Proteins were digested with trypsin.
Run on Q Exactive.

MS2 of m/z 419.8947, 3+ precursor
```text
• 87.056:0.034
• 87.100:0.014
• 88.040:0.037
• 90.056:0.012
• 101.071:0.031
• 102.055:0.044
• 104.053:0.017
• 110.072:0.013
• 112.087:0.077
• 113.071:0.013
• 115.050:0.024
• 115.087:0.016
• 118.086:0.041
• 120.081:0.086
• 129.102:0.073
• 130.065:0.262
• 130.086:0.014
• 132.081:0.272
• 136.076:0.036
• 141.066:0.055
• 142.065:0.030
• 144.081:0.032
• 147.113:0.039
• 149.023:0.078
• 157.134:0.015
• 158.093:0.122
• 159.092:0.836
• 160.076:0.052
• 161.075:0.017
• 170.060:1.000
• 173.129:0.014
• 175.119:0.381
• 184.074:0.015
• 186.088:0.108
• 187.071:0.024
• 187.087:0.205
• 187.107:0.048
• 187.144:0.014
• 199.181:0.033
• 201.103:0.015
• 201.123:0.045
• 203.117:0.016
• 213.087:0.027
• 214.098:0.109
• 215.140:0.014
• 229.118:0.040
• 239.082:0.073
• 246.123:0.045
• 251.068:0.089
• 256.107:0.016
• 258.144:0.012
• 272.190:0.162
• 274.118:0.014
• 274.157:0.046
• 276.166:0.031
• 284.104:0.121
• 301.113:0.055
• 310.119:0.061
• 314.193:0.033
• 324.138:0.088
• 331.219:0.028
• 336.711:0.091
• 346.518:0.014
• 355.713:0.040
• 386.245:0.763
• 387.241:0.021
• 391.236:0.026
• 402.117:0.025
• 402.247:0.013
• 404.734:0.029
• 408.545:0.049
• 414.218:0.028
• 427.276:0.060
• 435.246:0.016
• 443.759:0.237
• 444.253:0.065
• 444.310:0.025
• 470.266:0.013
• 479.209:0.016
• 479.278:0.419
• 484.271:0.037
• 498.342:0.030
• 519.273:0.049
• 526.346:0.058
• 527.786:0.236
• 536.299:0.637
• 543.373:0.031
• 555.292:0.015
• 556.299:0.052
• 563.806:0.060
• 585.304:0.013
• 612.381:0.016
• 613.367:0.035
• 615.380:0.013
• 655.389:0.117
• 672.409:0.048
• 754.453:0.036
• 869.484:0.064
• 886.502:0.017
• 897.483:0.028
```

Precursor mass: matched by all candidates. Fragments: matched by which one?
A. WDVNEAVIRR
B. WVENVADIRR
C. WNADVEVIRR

Choice C (WNADVEVIRR). Counting the matched b and y ions gives 6 for A, 4 for B and 11 for C.

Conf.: very high
Labelled peaks: 175.119 -> y1, 331.219 -> y2, 543.373 -> y4, 272.190 -> y4^2+, 672.409 -> y5, 336.711 -> y5^2+, 386.245 -> y6^2+, 886.502 -> y7, 443.759 -> y7^2+, 479.278 -> y8^2+, 536.299 -> y9^2+, 158.093 -> y1-17, 314.193 -> y2-17, 427.276 -> y3-17, 526.346 -> y4-17, 655.389 -> y5-17, 754.453 -> y6-17, 869.484 -> y7-17, 435.246 -> y7-17^2+, 527.786 -> y9-17^2+, 284.104 -> b2-17, 414.218 -> p-17^3+, 186.088 -> NA internal, 187.071 -> AD internal, 201.123 -> VE-28 internal, 229.118 -> VE internal, 301.113 -> NAD internal, 87.056 -> imm. N, 88.040 -> imm. D, 102.055 -> imm. E, 112.087 -> imm. R-17, 159.092 -> imm. W